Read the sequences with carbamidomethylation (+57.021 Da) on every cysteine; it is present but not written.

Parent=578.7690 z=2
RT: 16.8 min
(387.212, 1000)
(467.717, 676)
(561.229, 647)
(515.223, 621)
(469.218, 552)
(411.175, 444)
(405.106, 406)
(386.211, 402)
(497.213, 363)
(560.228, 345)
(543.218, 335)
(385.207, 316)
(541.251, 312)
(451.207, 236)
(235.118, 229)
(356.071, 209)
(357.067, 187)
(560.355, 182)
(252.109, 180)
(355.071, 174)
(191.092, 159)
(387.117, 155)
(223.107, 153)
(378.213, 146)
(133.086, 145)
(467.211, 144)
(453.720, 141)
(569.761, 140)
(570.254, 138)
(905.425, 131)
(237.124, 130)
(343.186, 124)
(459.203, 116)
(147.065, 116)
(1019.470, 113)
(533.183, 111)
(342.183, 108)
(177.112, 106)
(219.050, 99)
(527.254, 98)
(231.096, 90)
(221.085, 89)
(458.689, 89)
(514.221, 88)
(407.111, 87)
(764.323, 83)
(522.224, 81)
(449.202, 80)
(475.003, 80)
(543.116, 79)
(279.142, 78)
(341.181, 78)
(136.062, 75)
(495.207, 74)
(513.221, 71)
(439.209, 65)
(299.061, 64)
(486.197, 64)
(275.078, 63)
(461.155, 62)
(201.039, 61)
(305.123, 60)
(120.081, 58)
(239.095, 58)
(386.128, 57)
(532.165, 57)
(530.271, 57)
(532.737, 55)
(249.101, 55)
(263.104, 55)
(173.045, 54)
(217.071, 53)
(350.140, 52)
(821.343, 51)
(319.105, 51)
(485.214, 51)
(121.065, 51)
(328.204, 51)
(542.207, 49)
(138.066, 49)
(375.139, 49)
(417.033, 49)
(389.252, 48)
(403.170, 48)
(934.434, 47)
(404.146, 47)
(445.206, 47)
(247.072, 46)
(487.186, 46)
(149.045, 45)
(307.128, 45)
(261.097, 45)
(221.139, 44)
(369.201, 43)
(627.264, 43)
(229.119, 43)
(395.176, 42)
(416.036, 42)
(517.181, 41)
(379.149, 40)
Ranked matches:
1) HNFGGNHGLFG 99%
Mods: none
Calculated mass: 1155.5210 Da
Matched intensity: 21%
Bonds covered: 8 of 10
From protein: Alpha-N-acetylglucosaminidase (NAGLU, P54802)
Neutral mass: 1155.523 Da
Order not fixed by the main ion series: F3-G5
Matched peaks:
- 120.081: imm F
- 223.107: y2
- 252.109: b2
- 411.175: b8 2+
- 459.203: b9-NH3 2+
- 467.717: b9 2+
- 495.207: b5-H2O
- 513.221: b5
- 530.271: y5
- 532.737: b10-NH3 2+
- 541.251: b10 2+
- 569.761: precursor-H2O 2+
- 570.254: precursor-NH3 2+
- 627.264: b6
- 764.323: b7
- 821.343: b8
- 905.425: y9
- 934.434: b9
- 1019.470: y10

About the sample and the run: The sample was taken from Homo sapiens. Sample conditions: strain: A375; material: melanoma cells; extract: MHC class I immunopeptides (mild acid elution); method: Orbitrap Astral, data dependent acquisition. Sample preparation did not include digestion with a protease. Fragmented using HCD.